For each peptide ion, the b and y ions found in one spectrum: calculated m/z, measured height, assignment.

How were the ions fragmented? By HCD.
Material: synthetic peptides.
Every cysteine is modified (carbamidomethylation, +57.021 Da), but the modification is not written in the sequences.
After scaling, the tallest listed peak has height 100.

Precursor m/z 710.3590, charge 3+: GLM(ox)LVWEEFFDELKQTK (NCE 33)
<peaks>
147.113[66] <y1+>
171.113[50] <b2+>
318.148[100] <b3+>
376.219[21] <y3+>
504.314[37] <y4+>
504.772[14] <y8++>
617.398[26] <y5+>
746.441[21] <y6+>
800.388[61] <y12++>
861.468[49] <y7+>
1008.536[42] <y8+>
1155.604[54] <y9+>
1284.647[36] <y10+>
1413.690[43] <y11+>
1599.769[15] <y12+>
</peaks>

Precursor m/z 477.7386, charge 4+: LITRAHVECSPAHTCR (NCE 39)
<peaks>
175.119[39] <y1+>
227.175[9] <b2+>
287.132[41] <y4++>
322.650[8] <y5++>
335.150[20] <y2+>
346.714[19] <b6++>
371.177[39] <y6++>
396.248[8] <b7++>
414.693[16] <y7++>
436.197[89] <y3+>
460.769[17] <b8++>
484.324[11] <b4+>
494.708[7] <y8++>
540.785[12] <b9++>
555.361[10] <b5+>
559.229[4] <y9++>
561.260[12] <y14+++>
573.256[71] <y4+>
584.301[8] <b10++>
598.954[6] <y15+++>
608.763[3] <y10++>
632.827[2] <b11++>
644.293[54] <y5+>
668.346[2] <b12++>
677.293[5] <y11++>
692.420[41] <b6+>
741.346[100] <y6+>
791.489[7] <b7+>
828.378[33] <y7+>
920.531[4] <b8+>
988.409[18] <y8+>
1117.451[12] <y9+>
</peaks>

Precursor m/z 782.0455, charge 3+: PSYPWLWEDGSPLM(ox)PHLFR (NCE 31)
<peaks>
175.119[13] <y1+>
185.092[27] <b2+>
286.669[5] <y4++>
322.187[14] <y2+>
335.195[17] <y5++>
348.155[21] <b3+>
408.713[7] <y6++>
435.271[9] <y3+>
445.208[8] <b4+>
513.781[46] <y8++>
557.297[3] <y9++>
572.330[6] <y4+>
585.808[5] <y10++>
631.287[13] <b5+>
643.322[7] <y11++>
669.383[100] <y5+>
707.843[8] <y12++>
744.372[25] <b6+>
800.882[20] <y13++>
816.419[17] <y6+>
857.424[14] <y14++>
929.503[6] <y7+>
930.451[10] <b7+>
950.464[6] <y15++>
998.991[31] <y16++>
1026.555[41] <y8+>
1113.587[3] <y9+>
1170.609[12] <y10+>
1285.636[12] <y11+>
1318.574[4] <b11+>
1414.678[10] <y12+>
1600.758[6] <y13+>
</peaks>

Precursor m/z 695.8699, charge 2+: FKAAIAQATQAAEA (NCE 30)
<peaks>
219.098[77] <y2+>
276.171[42] <b2+>
290.135[38] <y3+>
347.208[24] <b3+>
361.172[31] <y4+>
418.245[43] <b4+>
451.758[16] <b9++>
515.788[36] <b10++>
531.329[83] <b5+>
551.306[62] <b11++>
586.825[37] <b12++>
590.278[17] <y6+>
602.366[82] <b6+>
651.346[24] <b13++>
730.425[49] <b7+>
801.462[62] <b8+>
902.509[47] <b9+>
1030.568[60] <b10+>
1101.605[81] <b11+>
1172.642[100] <b12+>
</peaks>

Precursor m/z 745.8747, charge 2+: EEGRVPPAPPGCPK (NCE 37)
<peaks>
147.113[33] <y1+>
244.166[90] <y2+>
259.092[11] <b2+>
404.196[11] <y3+>
472.215[34] <b4+>
544.280[9] <b11++>
558.270[31] <y5+>
571.283[27] <b5+>
655.323[76] <y6+>
823.413[9] <y8+>
836.426[100] <b8+>
920.466[29] <y9+>
1087.553[27] <b11+>
1247.584[22] <b12+>
</peaks>

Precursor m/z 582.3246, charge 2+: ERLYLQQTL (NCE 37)
<peaks>
132.102[29] <y1+>
233.150[34] <y2+>
281.653[2] <b4++>
286.151[17] <b2+>
338.195[4] <b5++>
361.208[2] <y3+>
399.235[13] <b3+>
466.253[2] <b7++>
562.298[78] <b4+>
675.382[96] <b5+>
803.441[100] <b6+>
931.500[31] <b7+>
1032.547[3] <b8+>
</peaks>

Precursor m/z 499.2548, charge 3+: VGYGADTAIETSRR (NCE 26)
<peaks>
157.097[9] <b2+>
175.119[1] <y1+>
260.154[1] <y4++>
320.160[2] <b3+>
324.675[1] <y5++>
377.182[1] <b4+>
381.217[1] <y6++>
416.735[1] <y7++>
418.252[1] <y3+>
448.219[1] <b5+>
467.259[9] <y8++>
519.300[1] <y4+>
524.773[6] <y9++>
560.291[11] <y10++>
563.246[1] <b6+>
588.802[63] <y11++>
648.342[1] <y5+>
661.323[1] <b13++>
670.334[50] <y12++>
698.844[100] <y13++>
761.426[1] <y6+>
</peaks>

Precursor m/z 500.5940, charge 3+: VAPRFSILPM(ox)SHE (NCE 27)
<peaks>
148.060[2] <y1+>
171.113[20] <b2+>
268.166[1] <b3+>
285.119[5] <y2+>
286.171[1] <b5++>
308.623[33] <y5++>
329.687[3] <b6++>
365.165[6] <y6++>
372.151[7] <y3+>
386.229[3] <b7++>
424.267[1] <b4+>
442.771[1] <b8++>
491.298[1] <b9++>
519.187[3] <y4+>
571.335[1] <b5+>
616.240[80] <y5+>
616.808[1] <y10++>
658.367[9] <b6+>
665.335[100] <y11++>
700.853[15] <y12++>
729.324[6] <y6+>
771.451[42] <b7+>
842.408[1] <y7+>
884.535[8] <b8+>
1076.508[1] <y9+>
</peaks>

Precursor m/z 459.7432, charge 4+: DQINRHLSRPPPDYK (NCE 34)
<peaks>
147.113[42] <y1+>
244.093[30] <b2+>
310.176[100] <y2+>
314.164[1] <b5++>
357.177[1] <b3+>
358.684[2] <y6++>
382.694[7] <b6++>
406.555[4] <b10+++>
436.735[2] <y7++>
438.906[4] <b11+++>
455.918[2] <y11+++>
471.257[7] <b12+++>
480.251[5] <y8++>
482.752[1] <b8++>
493.932[12] <y12+++>
509.599[43] <b13+++>
522.256[4] <y4+>
531.627[29] <y13+++>
536.793[7] <y9++>
560.802[3] <b9++>
574.313[1] <y14+++>
605.322[2] <y10++>
609.329[1] <b10++>
619.309[3] <y5+>
627.321[3] <b5+>
706.381[7] <b12++>
716.361[3] <y6+>
763.895[14] <b13++>
</peaks>